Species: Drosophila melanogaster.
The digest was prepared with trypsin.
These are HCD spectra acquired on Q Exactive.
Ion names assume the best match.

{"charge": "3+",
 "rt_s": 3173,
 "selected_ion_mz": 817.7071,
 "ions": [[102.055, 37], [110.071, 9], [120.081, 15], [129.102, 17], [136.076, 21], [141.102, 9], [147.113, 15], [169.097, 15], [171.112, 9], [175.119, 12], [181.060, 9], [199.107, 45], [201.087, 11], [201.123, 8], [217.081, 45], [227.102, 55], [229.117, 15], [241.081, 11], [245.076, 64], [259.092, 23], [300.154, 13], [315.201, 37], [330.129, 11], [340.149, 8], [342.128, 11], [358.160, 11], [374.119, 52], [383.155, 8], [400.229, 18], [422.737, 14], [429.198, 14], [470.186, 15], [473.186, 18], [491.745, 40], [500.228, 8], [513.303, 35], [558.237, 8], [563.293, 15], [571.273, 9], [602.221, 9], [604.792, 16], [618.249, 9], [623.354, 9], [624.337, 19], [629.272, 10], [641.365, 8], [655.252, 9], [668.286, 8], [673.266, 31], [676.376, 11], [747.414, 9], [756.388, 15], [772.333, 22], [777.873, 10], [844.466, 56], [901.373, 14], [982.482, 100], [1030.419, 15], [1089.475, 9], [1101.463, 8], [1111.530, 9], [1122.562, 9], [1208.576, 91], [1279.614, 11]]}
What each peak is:
* 982.482 = y9
* 1208.576 = y11
* 245.076 = b2
* 227.102 = PE internal
* 374.119 = b3
* 217.081 = a2
* 199.107 = PT internal
* 491.745 = y9++
* 315.201 = y3
* 102.055 = immonium E
* 513.303 = y5
* 673.266 = b6
* 259.092 = EE internal
* 772.333 = b7
* 624.337 = y6-NH3
* 473.186 = b4
* 129.102 = y1-H2O
* 604.792 = y11++
* 1030.419 = b9
* 470.186 = PEDQ internal
* 169.097 = AP internal
* 229.117 = EV internal
* 756.388 = y7
* 147.113 = y1
* 901.373 = b8
* 429.198 = EVEA internal
* 300.154 = VEA internal
* 1279.614 = y12
* 330.129 = EEA internal
* 201.087 = EA internal
* 342.128 = PED internal
* 358.160 = EEV internal
* 241.081 = EE-H2O internal
* 171.112 = AV internal
* 141.102 = AP-CO internal
* 655.252 = b6-H2O
* 623.354 = y6-H2O
* 1111.530 = y10
* 1101.463 = b10
* 201.123 = y2-NH3
* 641.365 = y6
* 668.286 = PEDQPT internal
* 340.149 = EEV-H2O internal
Candidate peptides: {"DEEVEAVEEAAAPEPEDQPTPAK": "confident"}
Mods: none
Formula: C103H159N25O44
Precursor mass error: +0.9 ppm
Explained intensity: 79%
Bond coverage: 17 of 22
Order not shown by the fragments: D1-E2, E5-A6, P15-E16, P19-T20, P21-A22